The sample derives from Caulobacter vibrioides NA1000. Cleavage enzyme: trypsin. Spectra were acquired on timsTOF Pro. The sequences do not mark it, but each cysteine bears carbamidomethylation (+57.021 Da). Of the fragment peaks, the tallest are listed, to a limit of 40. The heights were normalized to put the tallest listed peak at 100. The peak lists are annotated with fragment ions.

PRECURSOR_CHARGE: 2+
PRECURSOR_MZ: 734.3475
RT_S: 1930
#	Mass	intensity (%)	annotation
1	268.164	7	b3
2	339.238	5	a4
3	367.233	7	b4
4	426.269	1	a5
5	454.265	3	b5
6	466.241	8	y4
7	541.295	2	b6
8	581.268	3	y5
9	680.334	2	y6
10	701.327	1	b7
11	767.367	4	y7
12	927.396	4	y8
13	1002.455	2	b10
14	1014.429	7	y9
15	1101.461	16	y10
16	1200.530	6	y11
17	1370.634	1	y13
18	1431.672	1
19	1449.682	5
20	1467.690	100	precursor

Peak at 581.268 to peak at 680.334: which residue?
They sit 99.066 apart, and that matches valine (V) (residue mass 99.068).

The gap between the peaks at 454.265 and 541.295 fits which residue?
The residue matching the gap of 87.030 is serine (S), residue mass 87.032.

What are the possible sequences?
{"PGLVSSCSVDGFSR": "99%"}

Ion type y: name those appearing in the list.
y4, y5, y6, y7, y8, y9, y10, y11 and y13.

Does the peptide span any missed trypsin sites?
Zero.

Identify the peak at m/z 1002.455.
m/z 1002.455 = b10; the first 10 residues (PGLVSSCSVD), charge 1+.